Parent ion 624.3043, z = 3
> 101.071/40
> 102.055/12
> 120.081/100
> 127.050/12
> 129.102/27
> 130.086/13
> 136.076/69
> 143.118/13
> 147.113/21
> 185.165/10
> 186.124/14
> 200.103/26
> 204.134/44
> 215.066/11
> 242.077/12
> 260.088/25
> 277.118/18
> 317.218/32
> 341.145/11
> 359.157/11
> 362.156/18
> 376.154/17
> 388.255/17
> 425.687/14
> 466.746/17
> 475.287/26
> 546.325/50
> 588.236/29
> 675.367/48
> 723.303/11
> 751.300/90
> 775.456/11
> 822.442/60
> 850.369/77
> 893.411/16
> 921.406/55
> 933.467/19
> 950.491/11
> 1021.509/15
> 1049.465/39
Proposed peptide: [Carbamidomethyl]-DSGRDYVAQFEASALGK, 0.65; alternatively D[Carbamidomethyl]SGRDYVAQFEASALGK, 0.05
Localization is not certain.
Observed mass: 1869.891 Da
Matched peaks (best match): 147.11 y1; 204.13 y2; 317.22 y3; 388.26 y4; 475.29 y5; 546.33 y6; 675.37 y7; 822.44 y8; 950.49 y9; 260.09 b2; 588.24 b5; 751.30 b6; 376.15 b6 2+; 850.37 b7; 425.69 b7 2+; 921.41 b8; 1049.47 b9; 129.10 y1-H2O; 130.09 y1-NH3; 186.12 y2-H2O; 933.47 y9-NH3; 466.75 y9-H2O 2+; 242.08 b2-H2O; 723.30 a6; 893.41 a8; 200.10 int. AQ; 277.12 int. FE; 359.16 int. EASA; 101.07 immonium Q; 102.06 immonium E; 120.08 immonium F; 136.08 immonium Y

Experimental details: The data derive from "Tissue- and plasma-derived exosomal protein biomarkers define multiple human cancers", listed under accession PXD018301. The study covers Homo sapiens and Mus musculus. The sample: strain: 4T1 (breast cancer cell line); material: exosomes from cell culture supernatant; extract: sequential ultracentrifugation, tryptic digest. Proteins were subjected to digestion with trypsin. The fragments were produced by HCD.